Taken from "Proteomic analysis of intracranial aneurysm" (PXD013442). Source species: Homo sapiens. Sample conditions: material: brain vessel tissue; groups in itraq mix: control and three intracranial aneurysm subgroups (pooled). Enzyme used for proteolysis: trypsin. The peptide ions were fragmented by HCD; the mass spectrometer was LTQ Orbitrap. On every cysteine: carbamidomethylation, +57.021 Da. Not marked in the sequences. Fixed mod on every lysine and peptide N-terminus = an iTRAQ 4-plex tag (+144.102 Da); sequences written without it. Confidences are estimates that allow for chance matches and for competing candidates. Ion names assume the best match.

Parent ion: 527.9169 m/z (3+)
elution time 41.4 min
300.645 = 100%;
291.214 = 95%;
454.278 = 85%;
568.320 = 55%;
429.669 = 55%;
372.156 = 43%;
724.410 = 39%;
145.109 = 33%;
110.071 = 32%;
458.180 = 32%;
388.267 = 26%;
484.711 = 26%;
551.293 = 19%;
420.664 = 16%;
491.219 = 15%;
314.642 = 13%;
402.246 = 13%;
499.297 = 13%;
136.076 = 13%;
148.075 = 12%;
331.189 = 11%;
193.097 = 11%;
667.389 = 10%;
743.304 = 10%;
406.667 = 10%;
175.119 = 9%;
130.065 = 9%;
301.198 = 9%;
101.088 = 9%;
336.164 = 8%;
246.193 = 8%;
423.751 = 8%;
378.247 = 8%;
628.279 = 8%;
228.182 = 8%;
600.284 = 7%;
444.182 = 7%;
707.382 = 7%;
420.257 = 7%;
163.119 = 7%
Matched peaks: 291.214 [y1], 454.278 [y2], 568.320 [y3], 429.669 [b5++], 372.156 [b4++], 724.410 [y5], 145.109 [tag ion], 110.071 [imm(H)], 458.180 [b6++], 551.293 [y3-NH3], 420.664 [b5-H2O++], 491.219 [b2], 314.642 [b3++], 136.076 [imm(Y)], 331.189 [b1], 667.389 [y4], 743.304 [b4], 628.279 [b3], 600.284 [a3], 707.382 [y5-NH3]
Match: WCHDN(deam)GVNYK (almost certain)
Elemental formula: C64[13C]6H100N18[15N]2O20S
Intensity explained: 66%
Taxon: Homo sapiens
Observed mass: 1580.729 Da